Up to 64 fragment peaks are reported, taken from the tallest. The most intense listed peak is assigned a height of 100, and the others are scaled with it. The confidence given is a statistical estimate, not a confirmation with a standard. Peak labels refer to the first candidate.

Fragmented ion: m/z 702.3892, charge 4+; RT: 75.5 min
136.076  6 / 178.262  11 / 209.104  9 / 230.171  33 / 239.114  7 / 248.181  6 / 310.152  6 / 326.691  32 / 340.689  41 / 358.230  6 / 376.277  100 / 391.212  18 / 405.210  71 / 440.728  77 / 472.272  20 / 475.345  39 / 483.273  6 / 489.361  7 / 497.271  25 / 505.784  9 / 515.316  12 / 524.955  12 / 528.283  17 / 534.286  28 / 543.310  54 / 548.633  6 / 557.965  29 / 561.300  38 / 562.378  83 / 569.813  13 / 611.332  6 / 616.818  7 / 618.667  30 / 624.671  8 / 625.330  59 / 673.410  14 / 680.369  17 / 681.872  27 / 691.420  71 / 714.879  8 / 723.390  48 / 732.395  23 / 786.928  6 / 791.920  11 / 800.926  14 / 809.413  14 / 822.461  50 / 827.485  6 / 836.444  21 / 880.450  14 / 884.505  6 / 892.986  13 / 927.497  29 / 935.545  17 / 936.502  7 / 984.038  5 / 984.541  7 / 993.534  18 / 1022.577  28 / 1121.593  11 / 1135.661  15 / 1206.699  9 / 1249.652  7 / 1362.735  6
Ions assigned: y_1 (376.28), y_2 (475.35), y_3 (562.38), y_4 (691.42), y_5 (822.46), y_6 (935.55), y_7 (1022.58), y_8 (1135.66), y_9 (1206.70), b_1 (358.23), b_2 (472.27), b_3 (543.31), b_4 (680.37), b_4 2+ (340.69), b_5 (809.41), b_5 2+ (405.21), b_6 (880.45), b_6 2+ (440.73), b_7 (993.53), b_7 2+ (497.27), b_8 (1121.59), b_8 2+ (561.30), b_9 (1249.65), b_9 2+ (625.33), b_10 (1362.74), b_10 2+ (681.87), b_11 2+ (732.40), b_12 2+ (800.93), b_12 3+ (534.29), b_13 2+ (836.44), b_13 3+ (557.97), b_14 2+ (892.99), b_15 2+ (936.50), b_15 3+ (624.67), y_4-H2O (673.41), b_9-NH3 2+ (616.82), b_11-H2O 2+ (723.39), b_12-H2O 2+ (791.92), b_15-H2O 2+ (927.50), b_16-H2O 2+ (984.04), a_3 (515.32), internal AH (209.10), internal TH (239.11), internal THA (310.15), intact tag (230.17), b_16-H2O 2+ M+1 (984.54)
Top hit: (+229.16)-QNAHEALQQLTHALSLMESVK(+229.16)
Certainty: 0.99
Next best: none
Modified residues: a TMT 6/10/11-plex tag on the N-terminus and a TMT 6/10/11-plex tag on K21
Theoretical neutral mass: 2805.5213 Da
Precursor error: +2.3 ppm
Matched intensity: 86%
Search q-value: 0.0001
Measured neutral mass: 2805.528 Da

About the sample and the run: Source organism: Cricetulus griseus. Protein cleavage by trypsin. Precursors were fragmented using HCD; instrument: Orbitrap Fusion Lumos.